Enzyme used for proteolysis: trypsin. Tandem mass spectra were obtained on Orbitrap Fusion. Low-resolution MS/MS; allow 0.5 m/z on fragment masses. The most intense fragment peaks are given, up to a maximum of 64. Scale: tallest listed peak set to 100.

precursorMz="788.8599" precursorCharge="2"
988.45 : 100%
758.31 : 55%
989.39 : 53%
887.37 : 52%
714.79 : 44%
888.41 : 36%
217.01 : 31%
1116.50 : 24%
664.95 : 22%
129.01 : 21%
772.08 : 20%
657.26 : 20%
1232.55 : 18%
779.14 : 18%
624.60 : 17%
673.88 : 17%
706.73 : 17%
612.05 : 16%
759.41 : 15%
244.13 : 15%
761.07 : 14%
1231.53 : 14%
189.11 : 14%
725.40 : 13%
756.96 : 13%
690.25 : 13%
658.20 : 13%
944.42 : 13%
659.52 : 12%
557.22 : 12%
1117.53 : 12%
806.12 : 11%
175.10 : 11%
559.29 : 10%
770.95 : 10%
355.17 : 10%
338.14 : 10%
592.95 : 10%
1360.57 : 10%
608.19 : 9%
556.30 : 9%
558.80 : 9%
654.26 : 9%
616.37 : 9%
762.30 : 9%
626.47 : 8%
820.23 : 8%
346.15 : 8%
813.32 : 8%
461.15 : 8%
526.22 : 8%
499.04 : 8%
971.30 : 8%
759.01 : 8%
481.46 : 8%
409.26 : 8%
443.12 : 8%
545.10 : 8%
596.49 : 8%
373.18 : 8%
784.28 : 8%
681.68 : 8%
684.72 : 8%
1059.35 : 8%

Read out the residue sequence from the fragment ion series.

From precursor m/z 788.8599 and charge 2+, the neutral mass comes to 1575.705 Da.

Start at 19.018 (water plus a proton) and follow the y series from the C-terminus:
y1 175.10: +156.08 = R
y2 338.14: +163.04 = Y
y3 409.26: +71.12 = A
y4 556.30: +147.04 = F
y5 657.26: +100.96 = T
y6 758.31: +101.05 = T
y7 887.37: +129.06 = E
y8 988.45: +101.08 = T
y9 1116.50: +128.05 = K/Q
y10 1231.53: +115.03 = D
y11 1360.57: +129.04 = E
Mass difference, last y ion to MH+: 216.14 = a gap, perhaps D + T, or E + S

From the N-terminus, the b series, with one proton (1.007) as its origin:
b2 217.01: +216.00 = a gap, perhaps D + T, or E + S
b3 346.15: +129.14 = E
b4 461.15: +115.00 = D
b6 690.25: +229.10 = a gap, perhaps D + N, or K/Q + T

That gives [gap 216.00]ED(K/Q)TETTFAYR; these steps do not settle the rest.

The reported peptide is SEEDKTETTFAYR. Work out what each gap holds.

- SE: calculated 216.075, observed 216.00
Its calculated mass is 1575.705 Da, and the precursor gives 1575.705.

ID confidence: confident, 99%
Peak annotations:
- 175.10: y1
- 189.11: a2
- 217.01: b2
- 338.14: y2
- 346.15: b3
- 409.26: y3
- 443.12: b4-H2O
- 461.15: b4
- 556.30: y4
- 558.80: y9++
- 616.37: y10++
- 657.26: y5
- 690.25: b6
- 758.31: y6
- 887.37: y7
- 888.41: y7 13C
- 971.30: y8-NH3
- 988.45: y8
- 989.39: y8 13C
- 1116.50: y9
- 1117.53: y9 13C
- 1231.53: y10
- 1360.57: y11